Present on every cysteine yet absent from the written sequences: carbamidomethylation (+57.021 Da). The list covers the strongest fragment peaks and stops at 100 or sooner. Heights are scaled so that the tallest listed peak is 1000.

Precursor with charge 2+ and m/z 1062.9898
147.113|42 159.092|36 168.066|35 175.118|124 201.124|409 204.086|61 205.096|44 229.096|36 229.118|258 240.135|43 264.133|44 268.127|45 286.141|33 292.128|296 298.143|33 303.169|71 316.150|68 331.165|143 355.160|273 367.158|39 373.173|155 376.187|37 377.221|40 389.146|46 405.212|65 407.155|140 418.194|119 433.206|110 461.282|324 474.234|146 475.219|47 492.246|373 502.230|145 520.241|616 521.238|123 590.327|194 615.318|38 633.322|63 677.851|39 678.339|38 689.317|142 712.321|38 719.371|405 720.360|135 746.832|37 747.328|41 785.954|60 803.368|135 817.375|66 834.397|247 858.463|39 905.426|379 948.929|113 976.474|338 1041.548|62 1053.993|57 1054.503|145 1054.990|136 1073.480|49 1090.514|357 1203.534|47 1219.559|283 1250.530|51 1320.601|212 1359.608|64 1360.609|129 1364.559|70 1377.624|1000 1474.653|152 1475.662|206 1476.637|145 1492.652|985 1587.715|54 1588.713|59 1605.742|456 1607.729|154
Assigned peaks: -
Leading candidate: none found
Neutral mass: 2123.965 Da

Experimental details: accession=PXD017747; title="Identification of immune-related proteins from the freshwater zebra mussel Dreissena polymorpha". Sample: Dreissena polymorpha. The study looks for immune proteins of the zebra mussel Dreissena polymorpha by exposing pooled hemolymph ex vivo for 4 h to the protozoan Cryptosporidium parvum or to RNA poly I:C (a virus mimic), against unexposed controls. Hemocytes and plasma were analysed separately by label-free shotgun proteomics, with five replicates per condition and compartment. Proteins were cut into peptides with trypsin. The instrument was Q Exactive HF.